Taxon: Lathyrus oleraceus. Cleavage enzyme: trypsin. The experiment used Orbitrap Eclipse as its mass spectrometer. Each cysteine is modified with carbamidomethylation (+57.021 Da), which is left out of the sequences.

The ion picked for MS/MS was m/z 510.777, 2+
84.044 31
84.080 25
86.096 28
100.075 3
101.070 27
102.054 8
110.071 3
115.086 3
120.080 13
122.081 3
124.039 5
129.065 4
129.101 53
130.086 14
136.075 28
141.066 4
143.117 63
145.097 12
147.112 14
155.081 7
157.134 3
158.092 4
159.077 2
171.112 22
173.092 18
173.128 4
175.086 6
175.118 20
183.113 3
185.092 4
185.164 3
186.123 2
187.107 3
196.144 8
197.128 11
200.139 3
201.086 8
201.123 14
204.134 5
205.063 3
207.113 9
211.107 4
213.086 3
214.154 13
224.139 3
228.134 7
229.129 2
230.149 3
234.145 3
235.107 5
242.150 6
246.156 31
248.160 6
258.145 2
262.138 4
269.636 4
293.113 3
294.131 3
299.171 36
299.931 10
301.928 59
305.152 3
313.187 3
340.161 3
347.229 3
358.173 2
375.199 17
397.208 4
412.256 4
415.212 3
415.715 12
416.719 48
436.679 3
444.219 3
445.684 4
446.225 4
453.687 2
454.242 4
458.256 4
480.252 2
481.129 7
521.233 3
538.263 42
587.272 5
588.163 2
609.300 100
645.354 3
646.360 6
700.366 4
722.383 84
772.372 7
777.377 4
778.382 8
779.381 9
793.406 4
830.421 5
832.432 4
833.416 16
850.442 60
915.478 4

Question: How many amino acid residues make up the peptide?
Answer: A total of 9 residues.

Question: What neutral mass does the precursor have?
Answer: 1019.539 Da; that is (m/z − 1.00728) times 2.

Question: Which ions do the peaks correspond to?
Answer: 175.118: y1 +R; 246.156: y2 +A; 375.199: y3 +E; 538.263: y4 +Y; 269.636: y4²⁺; 609.300: y5 +A; 305.152: y5²⁺; 722.383: y6 +I; 850.442: y7 +Q; 171.112: b2 +AV; 299.171: b3 +Q; 412.256: b4 +I; 646.360: b6 +AY; 158.092: y1-NH3; 229.129: y2-NH3; 358.173: y3-NH3; 521.233: y4-NH3; 832.432: y7-H2O; 833.416: y7-NH3; 416.719: y7-H2O²⁺; 143.117: a2; 173.092: int. EA-CO; 200.139: int. VQ-CO; 201.086: int. EA; 207.113: int. AY-CO; 214.154: int. QI-CO; 228.134: int. VQ; 235.107: int. AY; 242.150: int. QI; 293.113: int. YE; 313.187: int. QIA; 84.044: immonium E-H2O; 86.096: immonium L/I; 101.070: immonium Q; 102.054: immonium E; 136.075: immonium Y

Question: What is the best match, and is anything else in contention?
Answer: AVQIAYEAR
Certainty: 99%
Could also be: none in contention

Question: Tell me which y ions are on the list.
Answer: y1, y2, y3, y4, y5, y6 and y7.

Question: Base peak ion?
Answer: m/z: 609.300 | Ion: y5 | Description: the last 5 residues (AYEAR), charge 1+